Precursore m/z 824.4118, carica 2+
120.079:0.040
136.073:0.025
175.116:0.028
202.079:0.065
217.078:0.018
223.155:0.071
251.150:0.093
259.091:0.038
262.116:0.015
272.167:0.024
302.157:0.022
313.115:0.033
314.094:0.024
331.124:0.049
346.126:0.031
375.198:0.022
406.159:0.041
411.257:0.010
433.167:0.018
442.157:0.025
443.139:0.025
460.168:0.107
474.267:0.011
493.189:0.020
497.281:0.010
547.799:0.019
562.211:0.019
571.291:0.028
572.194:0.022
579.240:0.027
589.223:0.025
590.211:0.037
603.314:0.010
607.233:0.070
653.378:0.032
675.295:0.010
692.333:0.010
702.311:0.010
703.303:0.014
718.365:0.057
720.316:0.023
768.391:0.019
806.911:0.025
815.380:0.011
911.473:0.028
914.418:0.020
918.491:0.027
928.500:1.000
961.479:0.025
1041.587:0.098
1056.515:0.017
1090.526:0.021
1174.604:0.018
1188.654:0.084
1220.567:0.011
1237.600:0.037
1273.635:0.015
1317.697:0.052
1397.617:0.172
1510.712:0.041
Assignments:
175.116  y1 +R
272.167  y2 +P
571.291  y5 +ANN
718.365  y6 +F
928.500  y8 +PI
1041.587  y9 +I
1188.654  y10 +F
1317.697  y11 +E
202.079  b2 +NS
331.124  b3 +E
460.168  b4 +E
607.233  b5 +F
720.316  b6 +I
911.473  y8-NH3
313.115  b3-H2O
314.094  b3-NH3
442.157  b4-H2O
443.139  b4-NH3
589.223  b5-H2O
590.211  b5-NH3
702.311  b6-H2O
703.303  b6-NH3
579.240  a5
259.091  internal-EE
346.126  internal-SEE
406.159  internal-EEF
493.189  internal-SEEF
120.079  immonium F
Rank 1: NSEEFIPIFANNPR (very strong, 99%)
Modifications: none | Chemical formula: C74H110N20O23 | Calculated mass: 1646.8053 Da | Share of listed intensity explained: 70% | Bond coverage: 9 of 13 | Protein match: Vacuolar protein sorting-associated protein 11 homolog (VPS11, Q9H270) | Species: Homo sapiens | Measured neutral mass: 1646.809 Da | Stretches of unproven order: N1-S2, P7-I8, A10-N12

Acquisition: The biological source of the sample is Homo sapiens. The sample: run type: fraction series; strain: Hep3B; material: cells; health: hepatocellular carcinoma; method: Q Exactive, data-dependent LC-MS/MS; fraction: fraction 8. The method of fragmentation was HCD.